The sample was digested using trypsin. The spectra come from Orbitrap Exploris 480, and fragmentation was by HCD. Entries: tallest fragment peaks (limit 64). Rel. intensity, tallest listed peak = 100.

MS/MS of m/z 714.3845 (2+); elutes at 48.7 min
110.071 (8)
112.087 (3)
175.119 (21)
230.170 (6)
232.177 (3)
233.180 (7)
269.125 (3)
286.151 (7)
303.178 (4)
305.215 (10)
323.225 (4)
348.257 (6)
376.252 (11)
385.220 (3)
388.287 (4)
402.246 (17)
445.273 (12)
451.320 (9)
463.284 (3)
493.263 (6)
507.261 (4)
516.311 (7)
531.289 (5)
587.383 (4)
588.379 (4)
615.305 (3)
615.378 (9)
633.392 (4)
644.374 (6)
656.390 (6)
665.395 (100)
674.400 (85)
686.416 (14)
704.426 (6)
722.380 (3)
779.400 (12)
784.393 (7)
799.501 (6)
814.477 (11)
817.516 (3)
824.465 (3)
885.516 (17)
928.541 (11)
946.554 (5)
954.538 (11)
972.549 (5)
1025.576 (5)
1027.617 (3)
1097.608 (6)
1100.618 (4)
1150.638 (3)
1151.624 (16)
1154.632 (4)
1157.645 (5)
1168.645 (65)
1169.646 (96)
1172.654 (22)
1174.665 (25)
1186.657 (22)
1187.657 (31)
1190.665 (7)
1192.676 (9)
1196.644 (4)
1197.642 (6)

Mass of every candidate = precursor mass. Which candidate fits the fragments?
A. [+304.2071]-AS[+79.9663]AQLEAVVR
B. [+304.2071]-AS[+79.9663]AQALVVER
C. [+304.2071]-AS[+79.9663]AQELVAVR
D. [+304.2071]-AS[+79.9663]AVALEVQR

(D)

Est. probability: 99%
Assigned peaks: 112.087 (R-NH3 immonium); 175.119 (y1); 286.151 (y2-NH3); 303.178 (y2); 305.215 (cleaved tag); 348.257 (a1); 376.252 (b1); 385.220 (y3-NH3); 402.246 (y3); 445.273 (b2-H3PO4); 516.311 (b3-H3PO4); 531.289 (y4); 615.378 (b4-H3PO4); 644.374 (y5); 665.395 (precursor-H3PO4++); 686.416 (b5-H3PO4); 784.393 (b5); 799.501 (b6-H3PO4); 814.477 (y7); 885.516 (y8); 928.541 (b7-H3PO4); 954.538 (y9-H3PO4); 1027.617 (b8-H3PO4)